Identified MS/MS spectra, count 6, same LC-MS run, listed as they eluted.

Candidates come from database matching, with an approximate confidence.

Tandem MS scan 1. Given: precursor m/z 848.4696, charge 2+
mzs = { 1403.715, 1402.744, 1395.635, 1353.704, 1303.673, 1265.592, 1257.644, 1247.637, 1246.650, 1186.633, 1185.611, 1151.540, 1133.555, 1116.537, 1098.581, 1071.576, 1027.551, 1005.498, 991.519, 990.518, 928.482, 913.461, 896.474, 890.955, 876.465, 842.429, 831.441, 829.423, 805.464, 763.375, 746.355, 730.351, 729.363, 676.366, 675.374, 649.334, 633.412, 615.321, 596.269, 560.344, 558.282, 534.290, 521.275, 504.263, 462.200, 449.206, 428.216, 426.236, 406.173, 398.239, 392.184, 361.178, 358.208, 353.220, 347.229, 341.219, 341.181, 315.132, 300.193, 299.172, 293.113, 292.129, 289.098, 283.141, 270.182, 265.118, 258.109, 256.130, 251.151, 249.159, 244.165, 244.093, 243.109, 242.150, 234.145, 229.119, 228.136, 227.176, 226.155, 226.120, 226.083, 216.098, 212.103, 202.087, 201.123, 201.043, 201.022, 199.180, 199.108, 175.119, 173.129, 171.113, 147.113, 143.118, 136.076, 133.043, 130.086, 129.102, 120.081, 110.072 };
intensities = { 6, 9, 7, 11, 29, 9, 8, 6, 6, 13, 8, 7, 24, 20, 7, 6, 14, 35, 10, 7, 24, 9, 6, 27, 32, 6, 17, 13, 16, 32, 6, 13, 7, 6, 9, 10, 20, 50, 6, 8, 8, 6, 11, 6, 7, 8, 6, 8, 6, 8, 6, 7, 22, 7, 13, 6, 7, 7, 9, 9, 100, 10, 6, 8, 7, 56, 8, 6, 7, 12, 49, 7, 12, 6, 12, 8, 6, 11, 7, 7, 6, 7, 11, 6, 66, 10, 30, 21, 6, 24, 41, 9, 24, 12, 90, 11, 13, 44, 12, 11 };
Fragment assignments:
175.119 → y1 +R
615.321 → y5
730.351 → y6 +D
829.423 → y7 +V
928.482 → y8 +V
1027.551 → y9 +V
1098.581 → y10 +A
1185.611 → y11 +S
1353.704 → y13 +PA
227.176 → b2 +LI
341.219 → b3 +N
199.180 → a2
ID: LINPASAVVVDPTNQR as its M+2 isotope
How sure: 0.90
Lower-ranked matches: -
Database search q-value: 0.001; Taxon: Tenebrio molitor

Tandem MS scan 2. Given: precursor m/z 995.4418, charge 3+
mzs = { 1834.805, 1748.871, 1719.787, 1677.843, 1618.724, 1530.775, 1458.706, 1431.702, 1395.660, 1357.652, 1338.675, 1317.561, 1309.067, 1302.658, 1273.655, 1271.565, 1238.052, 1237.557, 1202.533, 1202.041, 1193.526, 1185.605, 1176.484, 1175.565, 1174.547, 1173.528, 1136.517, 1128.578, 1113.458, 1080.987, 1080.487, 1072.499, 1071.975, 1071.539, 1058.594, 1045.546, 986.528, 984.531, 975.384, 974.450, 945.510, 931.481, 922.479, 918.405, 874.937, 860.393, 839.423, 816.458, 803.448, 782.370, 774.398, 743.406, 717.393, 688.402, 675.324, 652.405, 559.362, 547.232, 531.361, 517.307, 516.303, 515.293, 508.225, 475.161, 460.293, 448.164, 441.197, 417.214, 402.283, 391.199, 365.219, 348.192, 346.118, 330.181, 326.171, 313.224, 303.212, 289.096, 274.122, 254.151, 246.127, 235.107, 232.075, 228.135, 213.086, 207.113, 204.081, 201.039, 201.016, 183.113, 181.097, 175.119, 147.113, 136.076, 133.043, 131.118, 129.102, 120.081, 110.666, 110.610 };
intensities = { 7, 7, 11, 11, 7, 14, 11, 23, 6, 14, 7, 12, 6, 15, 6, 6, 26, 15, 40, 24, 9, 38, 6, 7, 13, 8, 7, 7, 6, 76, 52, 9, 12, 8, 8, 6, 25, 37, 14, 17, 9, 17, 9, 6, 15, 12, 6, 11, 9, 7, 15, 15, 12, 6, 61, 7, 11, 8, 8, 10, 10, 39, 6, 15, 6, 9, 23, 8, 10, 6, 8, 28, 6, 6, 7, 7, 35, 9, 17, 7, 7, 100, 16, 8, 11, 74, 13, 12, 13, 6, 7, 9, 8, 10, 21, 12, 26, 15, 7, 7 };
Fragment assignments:
147.113 → y1 +K
303.212 → y2 +R
515.293 → y4 +PD
675.324 → y5 +C[+57.0215]
774.398 → y6 +V
984.531 → y8 +PL
1128.578 → y10 +GS
1185.605 → y11 +G
1357.652 → y13 +GD
1458.706 → y14 +T
1618.724 → y15 +C[+57.0215]
1719.787 → y16 +T
860.393 → y16 2+
1834.805 → y17 +D
974.450 → y18 2+ +L
1080.487 → y20 2+ +PD
1173.528 → y22 2+ +GE
1202.041 → y23 2+ +G
1237.557 → y24 2+ +A
1317.561 → y25 2+ +C[+57.0215]
235.107 → b2 +SF
348.192 → b3 +I
508.225 → b4 +C[+57.0215]
129.102 → y1-H2O
1071.975 → y20-NH3 2+
1193.526 → y23-NH3 2+
330.181 → b3-H2O
207.113 → a2
204.081 → int C[+57.0215]A-CO
213.086 → int PD
232.075 → int C[+57.0215]A
246.127 → int IC[+57.0215]-CO
274.122 → int IC[+57.0215]
289.096 → int C[+57.0215]AG
326.171 → int PDL
346.118 → int C[+57.0215]AGG
441.197 → int PDLD
120.081 → imm. F
133.043 → imm. C(cam)
1080.987 → y20 2+ 13C
1202.533 → y23 2+ 13C
1238.052 → y24 2+ 13C
ID: SFIC[+57.0215]AGGEPDLDTC[+57.0215]TGDGGSPLVC[+57.0215]PDRK as its M+3 isotope
How sure: 0.99
Lower-ranked matches: -
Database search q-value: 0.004

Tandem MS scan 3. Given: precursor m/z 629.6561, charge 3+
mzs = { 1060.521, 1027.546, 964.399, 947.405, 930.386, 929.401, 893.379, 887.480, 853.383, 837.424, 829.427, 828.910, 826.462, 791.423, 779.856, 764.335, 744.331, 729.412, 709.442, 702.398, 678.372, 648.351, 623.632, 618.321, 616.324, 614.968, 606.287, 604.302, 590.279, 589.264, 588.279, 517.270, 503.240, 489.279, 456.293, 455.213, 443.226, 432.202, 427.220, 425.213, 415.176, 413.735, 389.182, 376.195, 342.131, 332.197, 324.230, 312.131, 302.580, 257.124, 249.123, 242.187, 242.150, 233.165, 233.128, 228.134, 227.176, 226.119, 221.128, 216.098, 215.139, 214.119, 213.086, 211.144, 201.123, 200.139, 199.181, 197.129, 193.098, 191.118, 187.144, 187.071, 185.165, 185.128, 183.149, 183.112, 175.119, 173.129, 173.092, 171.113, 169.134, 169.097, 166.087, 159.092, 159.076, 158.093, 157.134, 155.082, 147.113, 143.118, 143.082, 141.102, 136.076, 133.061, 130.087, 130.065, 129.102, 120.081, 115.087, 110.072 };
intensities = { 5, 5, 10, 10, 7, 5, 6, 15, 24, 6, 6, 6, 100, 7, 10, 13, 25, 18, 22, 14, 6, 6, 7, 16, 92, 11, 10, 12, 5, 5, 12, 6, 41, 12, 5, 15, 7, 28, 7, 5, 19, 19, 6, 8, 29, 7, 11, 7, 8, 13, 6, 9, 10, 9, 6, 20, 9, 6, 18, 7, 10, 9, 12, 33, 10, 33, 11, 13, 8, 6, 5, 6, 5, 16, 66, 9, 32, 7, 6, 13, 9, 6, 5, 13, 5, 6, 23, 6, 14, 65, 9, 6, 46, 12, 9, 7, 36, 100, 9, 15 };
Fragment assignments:
175.119 → y1 +R
432.202 → y3 +PC[+57.0215]
503.240 → y4 +A
616.324 → y5 +L
729.412 → y6 +I
826.462 → y7 +P
413.735 → y7 2+
228.134 → b2 +LN
443.226 → b4 +NT
606.287 → b5 +Y
947.405 → b8 +PDE
158.093 → y1-NH3
415.176 → y3-NH3
425.213 → b4-H2O
588.279 → b5-H2O
589.264 → b5-NH3
929.401 → b8-H2O
930.386 → b8-NH3
200.139 → a2
324.230 → int IPI
342.131 → int PDE
455.213 → int PDEI
136.076 → imm. Y
ID: LNNTYPDEIPILAPC[+57.0215]R as its M+1 isotope
How sure: 0.99
Lower-ranked matches: -
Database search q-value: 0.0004; Taxon: Tenebrio molitor

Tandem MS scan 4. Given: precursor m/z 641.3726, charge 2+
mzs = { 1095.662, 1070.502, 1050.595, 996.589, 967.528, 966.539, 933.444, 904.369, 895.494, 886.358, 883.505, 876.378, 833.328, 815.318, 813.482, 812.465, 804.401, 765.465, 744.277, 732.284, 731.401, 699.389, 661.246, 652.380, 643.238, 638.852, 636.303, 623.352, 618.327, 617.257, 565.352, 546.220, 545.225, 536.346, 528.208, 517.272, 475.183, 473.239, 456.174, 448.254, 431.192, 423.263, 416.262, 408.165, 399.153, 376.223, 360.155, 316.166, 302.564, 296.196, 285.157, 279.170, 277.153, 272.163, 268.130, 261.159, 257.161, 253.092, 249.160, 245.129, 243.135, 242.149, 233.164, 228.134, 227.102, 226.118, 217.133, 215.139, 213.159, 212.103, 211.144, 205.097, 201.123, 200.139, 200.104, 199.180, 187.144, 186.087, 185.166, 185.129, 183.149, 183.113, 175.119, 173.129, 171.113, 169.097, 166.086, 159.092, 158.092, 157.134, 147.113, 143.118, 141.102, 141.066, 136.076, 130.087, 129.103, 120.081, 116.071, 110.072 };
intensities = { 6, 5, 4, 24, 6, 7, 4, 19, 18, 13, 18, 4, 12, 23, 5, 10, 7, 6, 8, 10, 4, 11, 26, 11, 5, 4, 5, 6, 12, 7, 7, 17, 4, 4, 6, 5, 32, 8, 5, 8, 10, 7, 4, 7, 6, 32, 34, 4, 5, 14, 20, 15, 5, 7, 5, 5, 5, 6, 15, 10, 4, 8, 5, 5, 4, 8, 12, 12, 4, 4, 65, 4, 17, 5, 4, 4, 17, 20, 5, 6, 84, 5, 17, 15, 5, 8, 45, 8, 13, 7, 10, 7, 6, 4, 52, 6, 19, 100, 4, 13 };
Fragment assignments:
147.113 → y1 +K
423.263 → y3 +YL
536.346 → y4 +I
895.494 → y7 +PFD
448.254 → y7 2+
966.539 → y8 +A
201.123 → b2 +IS
129.103 → y1-H2O
130.087 → y1-NH3
183.113 → b2-H2O
296.196 → b3-H2O
173.129 → a2
272.163 → int SIA
316.166 → int APF
360.155 → int PFD
431.192 → int APFD
473.239 → int PFDI
636.303 → int PFDIY
120.081 → imm. F
136.076 → imm. Y
ID: ISIAPFDIYLK as its M+2 isotope
How sure: 0.85
Lower-ranked matches: -
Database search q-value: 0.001; Taxon: Tenebrio molitor

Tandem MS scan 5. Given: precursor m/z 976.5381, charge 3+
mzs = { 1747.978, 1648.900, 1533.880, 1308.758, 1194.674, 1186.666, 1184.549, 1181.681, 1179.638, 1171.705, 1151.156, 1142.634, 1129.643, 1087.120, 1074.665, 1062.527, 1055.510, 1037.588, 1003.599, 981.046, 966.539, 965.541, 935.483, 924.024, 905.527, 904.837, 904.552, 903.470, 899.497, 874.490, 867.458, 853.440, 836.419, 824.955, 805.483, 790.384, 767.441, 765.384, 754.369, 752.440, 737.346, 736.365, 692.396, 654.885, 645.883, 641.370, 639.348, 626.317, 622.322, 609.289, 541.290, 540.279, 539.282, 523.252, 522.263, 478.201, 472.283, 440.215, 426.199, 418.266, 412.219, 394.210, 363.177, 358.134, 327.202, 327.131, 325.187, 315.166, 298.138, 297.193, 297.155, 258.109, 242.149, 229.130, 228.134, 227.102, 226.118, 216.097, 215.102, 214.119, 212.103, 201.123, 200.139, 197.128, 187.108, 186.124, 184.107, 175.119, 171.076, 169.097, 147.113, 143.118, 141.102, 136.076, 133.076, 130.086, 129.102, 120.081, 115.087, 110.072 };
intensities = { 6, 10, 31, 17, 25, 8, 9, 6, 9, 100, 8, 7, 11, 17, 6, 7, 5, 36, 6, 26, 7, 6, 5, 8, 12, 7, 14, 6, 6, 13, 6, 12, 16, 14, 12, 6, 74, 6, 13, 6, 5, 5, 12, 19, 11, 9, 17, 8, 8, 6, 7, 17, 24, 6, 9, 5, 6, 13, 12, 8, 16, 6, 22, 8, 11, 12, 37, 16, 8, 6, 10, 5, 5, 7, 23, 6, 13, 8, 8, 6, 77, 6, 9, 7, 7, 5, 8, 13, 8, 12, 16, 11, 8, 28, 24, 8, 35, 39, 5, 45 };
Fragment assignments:
175.119 → y1 +R
692.396 → y6
805.483 → y7 +I
904.552 → y8 +V
1074.665 → y10 +AV
1171.705 → y11 +P
1308.758 → y12 +H
654.885 → y12 2+
1533.880 → y14 +PQ
767.441 → y14 2+
1648.900 → y15 +D
824.955 → y15 2+
1747.978 → y16 +V
874.490 → y16 2+
924.024 → y17 2+ +V
981.046 → y18 2+ +N
1037.588 → y19 2+ +I
1087.120 → y20 2+ +V
1151.156 → y21 2+ +Q
1194.674 → y22 2+ +S
904.837 → y25 3+ +PNL
215.102 → b2 +VD
426.199 → b4 +PN
539.282 → b5 +L
626.317 → b6 +S
754.369 → b7 +Q
853.440 → b8 +V
966.539 → b9 +I
1179.638 → b11 +NV
472.283 → y4-H2O
645.883 → y12-H2O 2+
1142.634 → y21-NH3 2+
522.263 → b5-NH3
609.289 → b6-NH3
736.365 → b7-H2O
737.346 → b7-NH3
836.419 → b8-NH3
187.108 → a2
141.102 → int PA-CO
169.097 → int PA
184.107 → int PN-CO
186.124 → int NV-CO
200.139 → int NL-CO
201.123 → int LS
212.103 → int PN
214.119 → int NV
216.097 → int SQ
226.118 → int PQ
228.134 → int NL
297.155 → int NLS-H2O
315.166 → int NLS
325.187 → int PNL
327.131 → int DPN
327.202 → int VIN
363.177 → int PQH
412.219 → int PNLS
440.215 → int DPNL
540.279 → int PNLSQ
639.348 → int PNLSQV
110.072 → imm. H
ID: VDPNLSQVINVVDPQHPAVVITTITTR as its M+1 isotope
How sure: 0.99
Lower-ranked matches: -
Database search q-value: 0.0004; Taxon: Tenebrio molitor

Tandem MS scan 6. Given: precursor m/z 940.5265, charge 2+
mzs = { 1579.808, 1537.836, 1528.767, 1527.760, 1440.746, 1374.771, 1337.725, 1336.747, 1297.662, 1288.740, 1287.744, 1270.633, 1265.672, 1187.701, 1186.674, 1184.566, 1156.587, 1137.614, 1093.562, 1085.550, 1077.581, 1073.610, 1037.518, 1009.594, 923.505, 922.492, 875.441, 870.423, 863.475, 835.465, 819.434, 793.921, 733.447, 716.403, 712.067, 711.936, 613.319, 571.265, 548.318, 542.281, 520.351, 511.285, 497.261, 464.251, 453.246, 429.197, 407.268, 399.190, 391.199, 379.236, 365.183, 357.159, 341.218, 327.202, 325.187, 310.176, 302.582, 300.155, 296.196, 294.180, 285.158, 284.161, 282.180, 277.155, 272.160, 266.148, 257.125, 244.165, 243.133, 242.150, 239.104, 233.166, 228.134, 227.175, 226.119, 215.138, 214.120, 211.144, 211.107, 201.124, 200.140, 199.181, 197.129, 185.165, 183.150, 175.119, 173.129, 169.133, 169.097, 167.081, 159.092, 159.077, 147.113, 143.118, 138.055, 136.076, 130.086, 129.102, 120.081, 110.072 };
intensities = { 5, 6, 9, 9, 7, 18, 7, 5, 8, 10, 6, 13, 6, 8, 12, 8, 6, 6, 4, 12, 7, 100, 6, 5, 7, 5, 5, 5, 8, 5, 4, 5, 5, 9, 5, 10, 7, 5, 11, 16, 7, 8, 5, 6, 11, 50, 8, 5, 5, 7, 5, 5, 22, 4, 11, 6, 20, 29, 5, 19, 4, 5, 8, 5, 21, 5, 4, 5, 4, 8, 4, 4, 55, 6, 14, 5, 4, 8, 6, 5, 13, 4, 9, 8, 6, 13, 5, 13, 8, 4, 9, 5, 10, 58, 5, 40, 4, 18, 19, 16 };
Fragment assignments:
175.119 → y1 +R
716.403 → y6
863.475 → y7 +F
1073.610 → y9 +PL
1287.744 → y11 +TL
1374.771 → y12 +S
1537.836 → y13 +Y
228.134 → b2 +LN
341.218 → b3 +L
211.107 → b2-NH3
200.140 → a2
327.202 → int NVI
391.199 → int NLY
120.081 → imm. F
136.076 → imm. Y
1288.740 → y11 13C
ID: LNLYSTLPLFTNVINR as its M+2 isotope
How sure: 0.90
Lower-ranked matches: -
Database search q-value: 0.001; Taxon: Tenebrio molitor

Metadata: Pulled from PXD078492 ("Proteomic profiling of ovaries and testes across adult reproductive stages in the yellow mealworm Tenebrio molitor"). The sample comes from Tenebrio molitor. The study profiles the proteomes of adult yellow mealworm gonads to follow reproductive ageing. Ovaries and testes were taken from one eclosion cohort at 1, 20 and 50 days after eclosion: newly emerged adults, peak oviposition and post-peak. Gonad proteins digested to peptides; EASY-nLC 1200 with C18 trap and 15 cm analytical column, 120-min gradient, Q Exactive HF, data-dependent acquisition. Peptides were generated by digestion with trypsin. Mass spectrometer: Q Exactive HF. Fragmentation method: HCD.